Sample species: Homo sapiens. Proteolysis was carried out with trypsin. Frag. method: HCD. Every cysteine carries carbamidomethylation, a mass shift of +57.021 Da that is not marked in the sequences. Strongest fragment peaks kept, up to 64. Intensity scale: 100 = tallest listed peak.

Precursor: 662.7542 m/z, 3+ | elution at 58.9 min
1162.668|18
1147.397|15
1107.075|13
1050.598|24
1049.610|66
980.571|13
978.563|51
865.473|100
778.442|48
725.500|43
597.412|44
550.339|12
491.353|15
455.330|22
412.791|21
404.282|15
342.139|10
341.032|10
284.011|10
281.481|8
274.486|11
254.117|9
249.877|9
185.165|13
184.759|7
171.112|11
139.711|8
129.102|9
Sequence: TRLLLKVLAISDLVIYR
ID confidence: 99%
Not ruled out: none in contention
Mods: none; Formula: C93H164N24O23; Calculated mass: 1985.2401 Da; Error: +0.3 ppm; Intensity explained: 66%; Protein match: Zinc finger FYVE domain-containing protein 1 (ZFYVE1, Q9HBF4); Position in protein: 250-266; Order not fixed by the main ion series: T1-L5, D12-L13, V14-R17
Peaks accounted for: 550.339 (y4), 778.442 (y6), 865.473 (y7), 978.563 (y8), 1049.610 (y9), 1162.668 (y10), 597.412 (b5), 725.500 (b6), 412.791 (b7^2+), 404.282 (b7-NH3^2+)